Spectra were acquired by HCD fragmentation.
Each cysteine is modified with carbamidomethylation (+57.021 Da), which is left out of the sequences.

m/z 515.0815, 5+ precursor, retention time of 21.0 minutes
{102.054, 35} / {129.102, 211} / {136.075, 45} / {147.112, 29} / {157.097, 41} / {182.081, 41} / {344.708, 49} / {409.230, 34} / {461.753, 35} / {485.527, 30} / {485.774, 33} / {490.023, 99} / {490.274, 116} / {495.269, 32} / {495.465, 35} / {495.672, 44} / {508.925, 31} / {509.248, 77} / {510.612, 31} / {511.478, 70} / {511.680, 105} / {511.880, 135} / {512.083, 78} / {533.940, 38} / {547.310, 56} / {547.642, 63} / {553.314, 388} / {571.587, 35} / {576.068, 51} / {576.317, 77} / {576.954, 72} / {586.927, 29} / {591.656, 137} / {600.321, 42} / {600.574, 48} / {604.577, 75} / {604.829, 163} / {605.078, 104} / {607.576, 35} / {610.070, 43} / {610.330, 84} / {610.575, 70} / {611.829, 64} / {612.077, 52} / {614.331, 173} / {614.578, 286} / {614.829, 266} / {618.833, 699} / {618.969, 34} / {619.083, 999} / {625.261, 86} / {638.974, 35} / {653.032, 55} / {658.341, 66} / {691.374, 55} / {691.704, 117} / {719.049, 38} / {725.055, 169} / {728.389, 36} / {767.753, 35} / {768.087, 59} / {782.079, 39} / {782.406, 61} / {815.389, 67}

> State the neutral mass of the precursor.
Mass (neutral) 2570.371 Da, computed as (m/z − 1.00728) × 5.

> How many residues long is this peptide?
23 amino acid residues.

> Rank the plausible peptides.
VGNKTDLADKRQVSIEEGERKAK [99%]

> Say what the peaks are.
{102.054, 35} [immonium E] / {129.102, 211} [a2] / {136.075, 45} [n/a] / {147.112, 29} [y1] / {157.097, 41} [b2] / {182.081, 41} [n/a] / {344.708, 49} [y6^2+] / {409.230, 34} [y7^2+] / {461.753, 35} [n/a] / {485.527, 30} [n/a] / {485.774, 33} [n/a] / {490.023, 99} [n/a] / {490.274, 116} [n/a] / {495.269, 32} [y22^5+] / {495.465, 35} [n/a] / {495.672, 44} [n/a] / {508.925, 31} [n/a] / {509.248, 77} [n/a] / {510.612, 31} [y13^3+] / {511.478, 70} [precursor-18^5+] / {511.680, 105} [precursor-17^5+] / {511.880, 135} [precursor-17^5+ isotope] / {512.083, 78} [precursor-17^5+ 2nd isotope] / {533.940, 38} [n/a] / {547.310, 56} [n/a] / {547.642, 63} [n/a] / {553.314, 388} [y14^3+] / {571.587, 35} [n/a] / {576.068, 51} [n/a] / {576.317, 77} [n/a] / {576.954, 72} [n/a] / {586.927, 29} [n/a] / {591.656, 137} [y15^3+] / {600.321, 42} [n/a] / {600.574, 48} [n/a] / {604.577, 75} [n/a] / {604.829, 163} [n/a] / {605.078, 104} [n/a] / {607.576, 35} [n/a] / {610.070, 43} [n/a] / {610.330, 84} [n/a] / {610.575, 70} [n/a] / {611.829, 64} [n/a] / {612.077, 52} [n/a] / {614.331, 173} [y11-18^2+] / {614.578, 286} [n/a] / {614.829, 266} [y11-17^2+] / {618.833, 699} [n/a] / {618.969, 34} [n/a] / {619.083, 999} [n/a] / {625.261, 86} [n/a] / {638.974, 35} [n/a] / {653.032, 55} [y17^3+] / {658.341, 66} [n/a] / {691.374, 55} [y18^3+] / {691.704, 117} [y18^3+ isotope] / {719.049, 38} [n/a] / {725.055, 169} [y19^3+] / {728.389, 36} [b7] / {767.753, 35} [y20^3+] / {768.087, 59} [y20^3+ isotope] / {782.079, 39} [n/a] / {782.406, 61} [b8-17] / {815.389, 67} [n/a]